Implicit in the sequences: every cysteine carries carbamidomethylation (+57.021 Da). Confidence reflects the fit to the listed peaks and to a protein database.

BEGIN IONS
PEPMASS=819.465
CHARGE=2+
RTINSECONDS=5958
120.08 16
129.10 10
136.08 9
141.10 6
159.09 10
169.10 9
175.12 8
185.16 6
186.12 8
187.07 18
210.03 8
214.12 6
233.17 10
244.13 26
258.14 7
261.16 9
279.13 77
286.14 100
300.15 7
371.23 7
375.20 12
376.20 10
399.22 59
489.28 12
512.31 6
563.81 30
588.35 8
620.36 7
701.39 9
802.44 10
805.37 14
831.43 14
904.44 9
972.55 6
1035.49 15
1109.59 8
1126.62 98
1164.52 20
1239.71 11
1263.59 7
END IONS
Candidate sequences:
1. DAVILPGGLTGAQNLAK 90%
PTMs: none
Intensity explained: 53%
Cleavages seen: 7 of 16
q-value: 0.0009
Neutral mass: 1636.915 Da
Termini: one end was not made by the enzyme
Order not shown by the fragments: D1-A2, P6-G7, G8-L9, G11-K17
Fragment matches:
  286.14 b3
  1126.62 y12
  399.22 b4
  563.81 y12^2
  187.07 b2
  1239.71 y13
  129.10 y1-H2O
  802.44 y8
  701.39 y7
  1109.59 y12-NH3
  371.23 a4
  620.36 y13^2
  258.14 a3
  512.31 b5
  972.55 y10

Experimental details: organism=Nematostella vectensis. The protease used was trypsin. MS instrument: Q Exactive | fragmentation: HCD.